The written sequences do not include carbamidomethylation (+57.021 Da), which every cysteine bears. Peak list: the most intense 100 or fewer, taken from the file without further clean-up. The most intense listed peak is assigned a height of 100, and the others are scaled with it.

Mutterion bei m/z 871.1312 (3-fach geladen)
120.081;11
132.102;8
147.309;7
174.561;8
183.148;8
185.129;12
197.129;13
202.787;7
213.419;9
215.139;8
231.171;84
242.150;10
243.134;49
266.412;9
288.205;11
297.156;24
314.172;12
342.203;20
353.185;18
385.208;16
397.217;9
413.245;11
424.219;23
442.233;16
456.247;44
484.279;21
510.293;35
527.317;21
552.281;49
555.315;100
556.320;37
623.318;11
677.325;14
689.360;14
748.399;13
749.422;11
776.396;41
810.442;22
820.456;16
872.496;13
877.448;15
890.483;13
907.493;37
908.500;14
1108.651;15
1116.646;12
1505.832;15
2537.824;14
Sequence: LEVAAAPGTPAQPVAMSLSADKFQVL
Match confidence: 90%
Precursor mass error: -0.4 ppm | Explained intensity: 61% | Observed mass: 2610.372 Da
Ions assigned: 555.315 -> b6, 231.171 -> y2, 552.281 -> internal PGTPAQ, 243.134 -> b2, 907.493 -> b10, 556.320 -> b6+i, 297.156 -> internal PAQ, 424.219 -> internal PGTPA, 810.442 -> b9, 484.279 -> b5, 527.317 -> a6, 342.203 -> b3, 353.185 -> internal PGTP, 820.456 -> y7, 908.500 -> b10+i, 197.129 -> internal PV, 120.081 -> immonium F, 749.422 -> y6, 413.245 -> b4, 242.150 -> internal VAA, 215.139 -> a2, 132.102 -> y1

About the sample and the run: Species of origin: Homo sapiens. Fragmentation type: HCD.